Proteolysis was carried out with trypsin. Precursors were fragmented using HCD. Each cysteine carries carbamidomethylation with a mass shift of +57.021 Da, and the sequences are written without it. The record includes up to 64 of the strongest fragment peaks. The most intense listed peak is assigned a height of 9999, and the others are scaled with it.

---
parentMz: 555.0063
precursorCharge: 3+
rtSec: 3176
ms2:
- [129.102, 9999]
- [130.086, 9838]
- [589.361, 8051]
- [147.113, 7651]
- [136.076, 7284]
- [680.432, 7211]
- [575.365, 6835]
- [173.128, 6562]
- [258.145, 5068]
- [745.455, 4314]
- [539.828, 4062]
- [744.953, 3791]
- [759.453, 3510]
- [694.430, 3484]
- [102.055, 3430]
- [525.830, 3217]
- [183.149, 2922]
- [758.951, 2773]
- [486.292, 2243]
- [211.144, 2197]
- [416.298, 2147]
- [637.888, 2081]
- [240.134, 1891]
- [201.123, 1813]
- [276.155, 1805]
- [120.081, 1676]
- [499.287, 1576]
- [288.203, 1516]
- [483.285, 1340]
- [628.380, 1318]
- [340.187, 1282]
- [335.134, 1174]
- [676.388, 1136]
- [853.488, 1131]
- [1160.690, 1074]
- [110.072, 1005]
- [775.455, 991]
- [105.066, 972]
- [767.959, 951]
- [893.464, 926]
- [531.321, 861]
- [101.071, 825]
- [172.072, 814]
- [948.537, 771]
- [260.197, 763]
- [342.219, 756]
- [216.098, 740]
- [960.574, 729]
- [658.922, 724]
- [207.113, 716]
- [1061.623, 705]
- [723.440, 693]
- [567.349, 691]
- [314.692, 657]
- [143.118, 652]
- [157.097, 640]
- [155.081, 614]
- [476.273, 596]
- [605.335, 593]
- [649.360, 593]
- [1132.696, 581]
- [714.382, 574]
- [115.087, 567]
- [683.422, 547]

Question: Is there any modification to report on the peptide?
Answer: Negative.

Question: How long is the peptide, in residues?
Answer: The peptide is 15 residues long.

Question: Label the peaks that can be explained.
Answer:
ion	m/z
immonium Q	101.071
immonium E	102.055
y1-H2O	129.102
y1-NH3	130.086
y1	147.113
internal PG	155.081
internal VG	157.097
a2	173.128
internal PL-CO	183.149
b2	201.123
internal PL	211.144
b3-H2O	240.134
b3	258.145
y2	276.155
internal PLE	340.187
b6^2	342.219
b9^2	483.285
y4	486.292
b10^2	539.828
y5-H2O	567.349
b11^2	589.361
b12^2	637.888
y6-H2O	680.432
b13^2	694.430
b14^2	758.951
b14^2 iso1	759.453
b9-NH3	948.537
b10-NH3	1061.623
b11-NH3	1160.690

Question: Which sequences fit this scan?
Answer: TVGIRRQPGLVPLEK
Confidence: 0.99

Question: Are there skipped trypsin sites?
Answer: The enzyme failed to cut after R5 and R6, giving a count of 2.

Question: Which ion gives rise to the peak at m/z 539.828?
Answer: The peak at m/z 539.828 is assigned to b10^2, which represents the first 10 residues (TVGIRRQPGL), charge 2+.

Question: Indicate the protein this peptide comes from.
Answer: Nuclear pore complex protein Nup98-Nup96 (Nup98, Q6PFD9), residues 1107 to 1121.